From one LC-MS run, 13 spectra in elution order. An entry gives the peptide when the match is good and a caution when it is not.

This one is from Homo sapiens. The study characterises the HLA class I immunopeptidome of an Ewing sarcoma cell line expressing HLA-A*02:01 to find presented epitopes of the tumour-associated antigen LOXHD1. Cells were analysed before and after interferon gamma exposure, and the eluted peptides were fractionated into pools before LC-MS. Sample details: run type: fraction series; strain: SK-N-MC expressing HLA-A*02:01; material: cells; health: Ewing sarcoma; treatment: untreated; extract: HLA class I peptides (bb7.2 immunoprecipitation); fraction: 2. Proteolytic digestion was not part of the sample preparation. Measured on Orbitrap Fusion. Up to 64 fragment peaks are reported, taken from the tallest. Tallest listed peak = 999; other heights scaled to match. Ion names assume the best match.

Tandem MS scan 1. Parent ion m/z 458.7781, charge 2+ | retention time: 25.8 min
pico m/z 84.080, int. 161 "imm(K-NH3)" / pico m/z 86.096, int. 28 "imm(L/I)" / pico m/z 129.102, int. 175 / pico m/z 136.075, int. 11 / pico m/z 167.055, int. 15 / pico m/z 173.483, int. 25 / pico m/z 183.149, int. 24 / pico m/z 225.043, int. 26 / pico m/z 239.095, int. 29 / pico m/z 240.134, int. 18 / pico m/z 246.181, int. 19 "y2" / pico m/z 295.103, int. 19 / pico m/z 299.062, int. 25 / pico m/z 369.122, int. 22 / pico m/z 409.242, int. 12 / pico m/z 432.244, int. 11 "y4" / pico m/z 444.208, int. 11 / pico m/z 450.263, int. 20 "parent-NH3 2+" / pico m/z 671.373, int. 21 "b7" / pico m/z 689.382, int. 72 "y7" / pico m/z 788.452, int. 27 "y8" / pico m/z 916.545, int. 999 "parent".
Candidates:
  KVSGLGEKV (0.90)
Cleavages seen: 4 of 8

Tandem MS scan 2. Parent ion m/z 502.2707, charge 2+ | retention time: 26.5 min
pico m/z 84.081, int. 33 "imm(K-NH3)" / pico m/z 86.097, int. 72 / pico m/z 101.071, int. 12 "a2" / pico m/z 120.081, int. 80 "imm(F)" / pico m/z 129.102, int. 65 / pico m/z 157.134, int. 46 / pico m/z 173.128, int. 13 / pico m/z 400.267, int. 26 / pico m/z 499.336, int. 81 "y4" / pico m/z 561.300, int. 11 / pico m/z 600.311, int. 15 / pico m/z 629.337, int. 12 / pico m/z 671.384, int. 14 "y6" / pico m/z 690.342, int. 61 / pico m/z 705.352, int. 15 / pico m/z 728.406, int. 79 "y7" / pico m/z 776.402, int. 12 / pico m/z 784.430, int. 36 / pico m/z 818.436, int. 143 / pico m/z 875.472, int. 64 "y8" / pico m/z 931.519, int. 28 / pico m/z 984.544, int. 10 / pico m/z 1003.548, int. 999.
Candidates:
  GAFGGDPKRV (0.90)
Cleavages seen: 4 of 9
Likely also present: ALKERADSL [z=2] - y5 561.300, y6 690.342, b7 784.430, y7 818.436, y8 931.519

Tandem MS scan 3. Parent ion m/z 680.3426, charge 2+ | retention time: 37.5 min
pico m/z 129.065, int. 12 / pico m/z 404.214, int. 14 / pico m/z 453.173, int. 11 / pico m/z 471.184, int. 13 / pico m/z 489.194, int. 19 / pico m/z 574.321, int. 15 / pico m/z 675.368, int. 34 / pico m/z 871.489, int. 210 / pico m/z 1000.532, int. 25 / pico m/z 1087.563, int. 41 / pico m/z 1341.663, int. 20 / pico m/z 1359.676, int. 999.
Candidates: unidentified

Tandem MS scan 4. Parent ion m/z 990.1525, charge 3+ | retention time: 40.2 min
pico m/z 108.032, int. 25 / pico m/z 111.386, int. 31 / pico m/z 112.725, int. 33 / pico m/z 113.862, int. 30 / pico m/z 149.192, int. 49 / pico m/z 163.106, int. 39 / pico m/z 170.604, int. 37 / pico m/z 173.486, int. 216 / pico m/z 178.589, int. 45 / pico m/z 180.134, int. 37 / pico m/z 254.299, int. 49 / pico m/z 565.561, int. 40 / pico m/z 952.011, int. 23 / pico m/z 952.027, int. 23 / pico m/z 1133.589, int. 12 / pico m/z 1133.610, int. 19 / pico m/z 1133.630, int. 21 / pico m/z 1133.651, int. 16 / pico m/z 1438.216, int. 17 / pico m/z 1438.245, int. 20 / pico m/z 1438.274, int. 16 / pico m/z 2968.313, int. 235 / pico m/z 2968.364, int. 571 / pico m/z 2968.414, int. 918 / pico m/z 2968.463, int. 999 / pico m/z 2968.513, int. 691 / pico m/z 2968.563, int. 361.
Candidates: none found

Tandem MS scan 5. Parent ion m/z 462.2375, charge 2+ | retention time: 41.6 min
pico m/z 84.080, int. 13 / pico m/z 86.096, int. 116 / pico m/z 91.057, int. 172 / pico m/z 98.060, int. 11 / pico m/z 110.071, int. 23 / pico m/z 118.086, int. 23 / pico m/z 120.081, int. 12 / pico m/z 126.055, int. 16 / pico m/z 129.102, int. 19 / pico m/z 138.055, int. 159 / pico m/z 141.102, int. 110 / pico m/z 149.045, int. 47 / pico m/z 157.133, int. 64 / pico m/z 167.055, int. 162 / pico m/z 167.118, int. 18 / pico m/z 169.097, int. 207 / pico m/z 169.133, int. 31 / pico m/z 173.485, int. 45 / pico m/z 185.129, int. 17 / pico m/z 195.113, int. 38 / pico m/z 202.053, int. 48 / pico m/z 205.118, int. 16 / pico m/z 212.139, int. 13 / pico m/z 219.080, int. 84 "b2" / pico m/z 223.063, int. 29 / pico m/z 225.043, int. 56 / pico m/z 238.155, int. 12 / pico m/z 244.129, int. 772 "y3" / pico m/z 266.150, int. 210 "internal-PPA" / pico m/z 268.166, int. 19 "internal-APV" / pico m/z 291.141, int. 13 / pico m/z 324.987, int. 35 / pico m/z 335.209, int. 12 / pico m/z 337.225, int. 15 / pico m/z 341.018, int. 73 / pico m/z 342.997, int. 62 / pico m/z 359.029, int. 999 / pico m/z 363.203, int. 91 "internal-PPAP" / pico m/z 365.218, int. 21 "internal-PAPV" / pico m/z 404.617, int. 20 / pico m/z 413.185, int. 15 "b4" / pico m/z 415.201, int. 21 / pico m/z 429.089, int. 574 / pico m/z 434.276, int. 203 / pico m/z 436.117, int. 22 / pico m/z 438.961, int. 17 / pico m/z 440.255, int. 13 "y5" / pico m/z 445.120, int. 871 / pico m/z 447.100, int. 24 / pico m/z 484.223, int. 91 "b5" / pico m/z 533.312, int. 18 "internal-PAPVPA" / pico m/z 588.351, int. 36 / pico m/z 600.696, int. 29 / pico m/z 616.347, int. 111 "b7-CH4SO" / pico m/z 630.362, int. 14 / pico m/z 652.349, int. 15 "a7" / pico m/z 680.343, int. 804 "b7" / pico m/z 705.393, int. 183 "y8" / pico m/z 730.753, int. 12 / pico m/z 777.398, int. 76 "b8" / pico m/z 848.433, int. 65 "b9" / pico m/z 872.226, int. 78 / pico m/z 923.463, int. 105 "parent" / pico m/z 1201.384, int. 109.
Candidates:
  AM(ox)PPAPVPAG (0.95)
Cleavages seen: 6 of 9

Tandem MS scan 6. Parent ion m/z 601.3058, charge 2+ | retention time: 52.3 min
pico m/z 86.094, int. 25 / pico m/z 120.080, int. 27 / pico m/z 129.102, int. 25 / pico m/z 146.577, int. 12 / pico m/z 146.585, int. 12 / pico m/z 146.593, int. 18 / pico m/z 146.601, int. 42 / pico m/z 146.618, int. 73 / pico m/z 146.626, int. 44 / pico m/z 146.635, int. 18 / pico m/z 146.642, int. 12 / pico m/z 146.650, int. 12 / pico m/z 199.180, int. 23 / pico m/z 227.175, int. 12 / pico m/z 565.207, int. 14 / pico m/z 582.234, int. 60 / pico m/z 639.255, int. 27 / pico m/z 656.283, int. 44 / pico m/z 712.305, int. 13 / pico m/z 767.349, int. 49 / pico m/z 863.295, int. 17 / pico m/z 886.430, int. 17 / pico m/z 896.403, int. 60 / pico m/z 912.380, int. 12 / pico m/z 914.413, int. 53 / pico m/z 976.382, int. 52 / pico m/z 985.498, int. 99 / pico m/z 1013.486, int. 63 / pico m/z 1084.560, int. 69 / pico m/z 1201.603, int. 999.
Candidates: no confident match

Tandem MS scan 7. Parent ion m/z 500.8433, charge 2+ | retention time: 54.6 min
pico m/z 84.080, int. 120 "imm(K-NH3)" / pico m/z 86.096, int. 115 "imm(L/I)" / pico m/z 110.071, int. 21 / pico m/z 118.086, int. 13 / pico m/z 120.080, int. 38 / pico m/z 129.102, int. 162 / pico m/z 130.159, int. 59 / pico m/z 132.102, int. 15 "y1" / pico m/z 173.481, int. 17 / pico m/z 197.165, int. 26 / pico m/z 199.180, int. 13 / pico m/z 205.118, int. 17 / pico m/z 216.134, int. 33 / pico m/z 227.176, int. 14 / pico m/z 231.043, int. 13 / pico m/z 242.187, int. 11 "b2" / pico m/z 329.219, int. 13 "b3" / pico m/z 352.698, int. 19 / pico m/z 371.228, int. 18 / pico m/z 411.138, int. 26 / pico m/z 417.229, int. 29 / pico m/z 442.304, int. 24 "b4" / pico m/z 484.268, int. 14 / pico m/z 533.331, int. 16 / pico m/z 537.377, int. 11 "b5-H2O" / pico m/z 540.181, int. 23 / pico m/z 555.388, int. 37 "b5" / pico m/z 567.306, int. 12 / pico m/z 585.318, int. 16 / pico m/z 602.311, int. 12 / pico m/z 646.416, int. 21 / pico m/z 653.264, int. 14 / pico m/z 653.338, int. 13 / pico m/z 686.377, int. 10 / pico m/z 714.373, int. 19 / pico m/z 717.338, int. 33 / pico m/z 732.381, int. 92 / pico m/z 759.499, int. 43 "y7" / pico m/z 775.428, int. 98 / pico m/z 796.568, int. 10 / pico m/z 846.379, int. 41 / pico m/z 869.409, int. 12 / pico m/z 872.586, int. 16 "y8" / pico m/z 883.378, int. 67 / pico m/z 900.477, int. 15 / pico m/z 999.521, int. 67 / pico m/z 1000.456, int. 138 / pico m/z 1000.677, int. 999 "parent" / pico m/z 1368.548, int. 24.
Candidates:
  KLSLLKSVL (0.90)
Cleavages seen: 6 of 8

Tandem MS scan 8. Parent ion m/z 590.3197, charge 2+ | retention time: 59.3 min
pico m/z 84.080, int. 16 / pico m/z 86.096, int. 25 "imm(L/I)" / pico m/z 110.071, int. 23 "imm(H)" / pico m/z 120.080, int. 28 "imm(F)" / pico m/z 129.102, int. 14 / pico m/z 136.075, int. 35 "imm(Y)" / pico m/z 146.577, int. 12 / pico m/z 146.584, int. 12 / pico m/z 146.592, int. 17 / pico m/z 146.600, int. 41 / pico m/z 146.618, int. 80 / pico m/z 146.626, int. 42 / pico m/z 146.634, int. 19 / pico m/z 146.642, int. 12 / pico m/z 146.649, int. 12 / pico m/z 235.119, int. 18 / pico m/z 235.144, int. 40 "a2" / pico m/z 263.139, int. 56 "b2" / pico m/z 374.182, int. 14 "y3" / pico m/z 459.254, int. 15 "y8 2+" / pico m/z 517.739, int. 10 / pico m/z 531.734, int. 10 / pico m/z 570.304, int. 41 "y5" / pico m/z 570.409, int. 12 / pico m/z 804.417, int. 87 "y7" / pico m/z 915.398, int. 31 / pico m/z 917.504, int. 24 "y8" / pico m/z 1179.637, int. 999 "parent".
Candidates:
  YVIPHPVHAF (0.85)
  none of these (0.15)
Cleavages seen: 4 of 9

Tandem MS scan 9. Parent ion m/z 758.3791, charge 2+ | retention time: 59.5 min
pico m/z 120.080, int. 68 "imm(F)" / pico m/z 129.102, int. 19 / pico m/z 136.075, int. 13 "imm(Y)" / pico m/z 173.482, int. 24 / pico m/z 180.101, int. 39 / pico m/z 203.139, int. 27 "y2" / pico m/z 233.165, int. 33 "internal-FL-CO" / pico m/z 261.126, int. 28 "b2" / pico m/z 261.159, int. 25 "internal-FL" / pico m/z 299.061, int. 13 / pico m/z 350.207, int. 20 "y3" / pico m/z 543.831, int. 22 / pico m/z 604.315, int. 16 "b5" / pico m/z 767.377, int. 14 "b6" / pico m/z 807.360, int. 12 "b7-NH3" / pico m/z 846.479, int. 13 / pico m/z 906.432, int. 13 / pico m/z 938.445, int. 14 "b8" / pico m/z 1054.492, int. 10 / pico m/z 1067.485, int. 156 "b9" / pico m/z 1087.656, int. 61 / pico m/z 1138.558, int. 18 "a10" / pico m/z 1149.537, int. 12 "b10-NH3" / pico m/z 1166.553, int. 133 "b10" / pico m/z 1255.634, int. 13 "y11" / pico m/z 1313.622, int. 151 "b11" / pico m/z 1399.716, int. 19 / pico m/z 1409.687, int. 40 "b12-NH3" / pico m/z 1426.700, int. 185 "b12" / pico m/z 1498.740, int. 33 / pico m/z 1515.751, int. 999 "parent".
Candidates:
  IM(ox)SKQYGNEVFLA (0.99)
Cleavages seen: 8 of 12

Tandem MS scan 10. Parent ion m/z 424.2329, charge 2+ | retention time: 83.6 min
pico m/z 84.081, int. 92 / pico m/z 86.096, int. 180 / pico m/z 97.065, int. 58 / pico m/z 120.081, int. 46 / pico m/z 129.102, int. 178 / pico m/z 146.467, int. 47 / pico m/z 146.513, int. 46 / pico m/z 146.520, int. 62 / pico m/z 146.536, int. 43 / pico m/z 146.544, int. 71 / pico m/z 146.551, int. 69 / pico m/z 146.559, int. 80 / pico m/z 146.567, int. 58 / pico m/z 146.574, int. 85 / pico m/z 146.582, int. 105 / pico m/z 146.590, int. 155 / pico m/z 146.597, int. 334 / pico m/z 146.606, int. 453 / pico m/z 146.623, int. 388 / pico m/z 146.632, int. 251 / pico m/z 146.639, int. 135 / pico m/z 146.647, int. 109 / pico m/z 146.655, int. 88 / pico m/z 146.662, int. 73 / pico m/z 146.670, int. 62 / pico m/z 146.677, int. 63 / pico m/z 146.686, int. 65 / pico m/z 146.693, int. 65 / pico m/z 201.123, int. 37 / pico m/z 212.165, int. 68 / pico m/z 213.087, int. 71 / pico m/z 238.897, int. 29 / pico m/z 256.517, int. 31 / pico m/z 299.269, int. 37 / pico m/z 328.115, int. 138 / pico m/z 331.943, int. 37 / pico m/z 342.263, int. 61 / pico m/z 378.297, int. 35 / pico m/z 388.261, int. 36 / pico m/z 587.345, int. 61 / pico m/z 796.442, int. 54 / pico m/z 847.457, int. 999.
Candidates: none found

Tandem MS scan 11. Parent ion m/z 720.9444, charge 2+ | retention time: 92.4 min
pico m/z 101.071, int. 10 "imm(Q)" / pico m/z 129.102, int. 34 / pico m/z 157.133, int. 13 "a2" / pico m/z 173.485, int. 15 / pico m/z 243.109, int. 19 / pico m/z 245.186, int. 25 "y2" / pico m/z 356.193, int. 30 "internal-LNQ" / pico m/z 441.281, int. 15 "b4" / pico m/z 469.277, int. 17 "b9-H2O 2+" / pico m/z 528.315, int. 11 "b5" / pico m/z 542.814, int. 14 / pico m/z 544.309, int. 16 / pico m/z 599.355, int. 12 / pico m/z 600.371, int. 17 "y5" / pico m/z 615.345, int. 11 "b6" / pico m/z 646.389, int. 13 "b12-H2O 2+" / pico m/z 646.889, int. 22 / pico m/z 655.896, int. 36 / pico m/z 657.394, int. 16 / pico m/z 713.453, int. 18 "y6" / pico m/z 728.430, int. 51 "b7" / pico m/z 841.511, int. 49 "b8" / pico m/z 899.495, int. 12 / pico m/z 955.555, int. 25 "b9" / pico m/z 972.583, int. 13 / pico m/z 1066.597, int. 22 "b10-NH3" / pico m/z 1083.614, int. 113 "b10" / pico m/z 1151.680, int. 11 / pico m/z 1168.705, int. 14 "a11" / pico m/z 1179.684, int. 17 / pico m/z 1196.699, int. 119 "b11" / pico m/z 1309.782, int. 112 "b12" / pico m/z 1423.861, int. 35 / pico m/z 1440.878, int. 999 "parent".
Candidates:
  ALKQSSILNQLLL (0.99)
Cleavages seen: 9 of 12

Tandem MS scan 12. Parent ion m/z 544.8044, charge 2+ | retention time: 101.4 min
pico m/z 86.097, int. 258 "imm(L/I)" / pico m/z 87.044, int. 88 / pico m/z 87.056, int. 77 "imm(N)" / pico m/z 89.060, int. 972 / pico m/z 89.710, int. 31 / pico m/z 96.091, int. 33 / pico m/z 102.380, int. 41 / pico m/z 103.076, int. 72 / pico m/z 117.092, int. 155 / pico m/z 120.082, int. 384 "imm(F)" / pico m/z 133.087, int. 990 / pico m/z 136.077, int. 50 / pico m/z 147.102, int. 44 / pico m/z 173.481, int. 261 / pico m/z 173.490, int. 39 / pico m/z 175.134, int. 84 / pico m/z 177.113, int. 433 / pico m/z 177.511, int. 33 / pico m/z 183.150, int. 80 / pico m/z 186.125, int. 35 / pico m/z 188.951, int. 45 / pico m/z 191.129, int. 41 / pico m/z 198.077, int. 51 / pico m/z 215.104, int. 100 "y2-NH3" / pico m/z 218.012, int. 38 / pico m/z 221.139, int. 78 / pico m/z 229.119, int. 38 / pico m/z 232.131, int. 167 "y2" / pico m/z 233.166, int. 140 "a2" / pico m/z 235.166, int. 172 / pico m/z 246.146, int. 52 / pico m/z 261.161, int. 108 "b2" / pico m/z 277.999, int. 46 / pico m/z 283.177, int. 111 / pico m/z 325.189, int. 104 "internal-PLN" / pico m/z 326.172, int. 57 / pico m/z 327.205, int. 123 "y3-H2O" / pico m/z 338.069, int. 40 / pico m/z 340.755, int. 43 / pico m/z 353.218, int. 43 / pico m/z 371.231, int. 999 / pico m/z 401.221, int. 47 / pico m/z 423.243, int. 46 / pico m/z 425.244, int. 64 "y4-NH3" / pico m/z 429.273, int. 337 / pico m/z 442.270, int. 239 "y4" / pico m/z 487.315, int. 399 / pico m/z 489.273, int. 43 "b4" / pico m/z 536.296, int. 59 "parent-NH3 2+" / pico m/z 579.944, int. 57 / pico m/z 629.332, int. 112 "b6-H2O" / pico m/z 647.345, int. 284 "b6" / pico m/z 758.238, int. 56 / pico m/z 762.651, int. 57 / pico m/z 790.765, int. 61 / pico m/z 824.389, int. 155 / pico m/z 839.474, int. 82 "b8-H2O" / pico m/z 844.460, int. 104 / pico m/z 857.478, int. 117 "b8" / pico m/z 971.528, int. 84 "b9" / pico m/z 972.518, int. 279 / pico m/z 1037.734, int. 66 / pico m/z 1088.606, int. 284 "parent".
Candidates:
  FLLDSAPLNV (0.90)
Cleavages seen: 5 of 9

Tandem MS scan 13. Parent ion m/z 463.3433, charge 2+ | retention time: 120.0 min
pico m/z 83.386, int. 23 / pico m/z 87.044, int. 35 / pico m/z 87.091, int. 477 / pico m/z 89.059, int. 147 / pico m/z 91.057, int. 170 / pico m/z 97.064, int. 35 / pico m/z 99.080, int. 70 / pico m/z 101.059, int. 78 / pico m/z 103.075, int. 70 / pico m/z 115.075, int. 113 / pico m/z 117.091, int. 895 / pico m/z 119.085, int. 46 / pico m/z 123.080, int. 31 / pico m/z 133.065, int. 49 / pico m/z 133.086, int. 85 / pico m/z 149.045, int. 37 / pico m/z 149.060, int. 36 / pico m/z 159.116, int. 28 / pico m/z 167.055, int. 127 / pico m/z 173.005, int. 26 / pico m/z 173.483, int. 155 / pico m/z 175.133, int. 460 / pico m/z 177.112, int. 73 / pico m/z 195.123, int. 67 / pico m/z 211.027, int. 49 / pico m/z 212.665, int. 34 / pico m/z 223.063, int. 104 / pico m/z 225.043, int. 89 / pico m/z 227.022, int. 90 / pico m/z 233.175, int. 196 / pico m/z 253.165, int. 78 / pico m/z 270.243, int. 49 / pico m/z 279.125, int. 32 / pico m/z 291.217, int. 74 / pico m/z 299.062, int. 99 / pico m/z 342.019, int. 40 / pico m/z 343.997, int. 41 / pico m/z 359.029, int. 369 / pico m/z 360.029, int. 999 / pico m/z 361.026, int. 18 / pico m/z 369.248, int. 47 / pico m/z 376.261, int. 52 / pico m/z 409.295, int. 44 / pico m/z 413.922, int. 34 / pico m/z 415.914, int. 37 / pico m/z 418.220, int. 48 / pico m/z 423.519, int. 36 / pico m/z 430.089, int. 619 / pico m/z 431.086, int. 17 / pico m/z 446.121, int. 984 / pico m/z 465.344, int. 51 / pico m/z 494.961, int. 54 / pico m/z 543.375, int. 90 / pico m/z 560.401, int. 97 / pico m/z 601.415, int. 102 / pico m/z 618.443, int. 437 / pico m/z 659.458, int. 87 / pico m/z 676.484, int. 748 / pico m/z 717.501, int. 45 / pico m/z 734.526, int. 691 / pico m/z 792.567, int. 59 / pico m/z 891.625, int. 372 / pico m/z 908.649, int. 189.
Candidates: no peptide assigned